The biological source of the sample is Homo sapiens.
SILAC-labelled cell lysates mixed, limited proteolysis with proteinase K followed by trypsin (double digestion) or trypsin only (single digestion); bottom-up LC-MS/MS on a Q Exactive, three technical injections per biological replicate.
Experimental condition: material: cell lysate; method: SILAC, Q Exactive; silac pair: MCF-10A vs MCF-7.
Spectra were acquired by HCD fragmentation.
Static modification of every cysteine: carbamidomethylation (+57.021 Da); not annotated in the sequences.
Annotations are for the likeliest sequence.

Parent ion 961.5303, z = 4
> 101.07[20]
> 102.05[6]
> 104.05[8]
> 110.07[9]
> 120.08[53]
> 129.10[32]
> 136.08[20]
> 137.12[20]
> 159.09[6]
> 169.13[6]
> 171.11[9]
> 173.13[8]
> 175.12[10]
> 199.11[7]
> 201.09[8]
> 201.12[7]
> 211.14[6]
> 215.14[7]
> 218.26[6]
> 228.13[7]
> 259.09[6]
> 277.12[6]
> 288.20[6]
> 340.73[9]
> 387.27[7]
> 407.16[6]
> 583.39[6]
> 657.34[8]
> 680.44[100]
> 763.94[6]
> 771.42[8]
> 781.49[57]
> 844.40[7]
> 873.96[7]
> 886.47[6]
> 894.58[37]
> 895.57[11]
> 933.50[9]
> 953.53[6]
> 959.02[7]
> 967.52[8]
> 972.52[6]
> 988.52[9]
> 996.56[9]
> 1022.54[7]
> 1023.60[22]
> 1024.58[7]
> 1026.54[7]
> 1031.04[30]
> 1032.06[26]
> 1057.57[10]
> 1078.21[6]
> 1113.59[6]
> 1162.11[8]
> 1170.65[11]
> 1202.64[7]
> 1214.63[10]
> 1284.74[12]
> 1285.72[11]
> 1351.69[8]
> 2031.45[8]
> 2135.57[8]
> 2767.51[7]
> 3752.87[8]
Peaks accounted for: 175.12 = y(1); 288.20 = y(2); 387.27 = y(3); 583.39 = y(5); 680.44 = y(6); 340.73 = y(6)(2+); 781.49 = y(7); 894.58 = y(8); 1023.60 = y(9); 1284.74 = y(12); 407.16 = b(3); 988.52 = b(9); 1202.64 = b(11); 873.96 = b(16)(2+); 1031.04 = b(19)(2+); 996.56 = y(19)-NH3(2+); 1022.54 = b(19)-NH3(2+); 1170.65 = b(22)-H2O(2+); 1214.63 = b(23)-NH3(2+); 171.11 = LG internal; 173.13 = VT-CO internal; 199.11 = PT internal; 201.12 = VT internal; 211.14 = PI internal; 215.14 = TL internal; 228.13 = VQ internal; 277.12 = FE internal; 101.07 = immonium Q; 102.05 = immonium E; 104.05 = immonium M; 120.08 = immonium F; 136.08 = immonium Y
Peptide: NYEGSPIKVTLATLKMSVQPTVSLGGFEITPPVVLR via the M+1 peak [about even] / NYEGSPIKVTLATLKMSVQ(+0.98)PTVSLGGFEITPPVVLR [less likely]
Protein: Nucleophosmin (NPM1, P06748); Species: Homo sapiens; Neutral mass: 3842.092 Da (M+1 peak)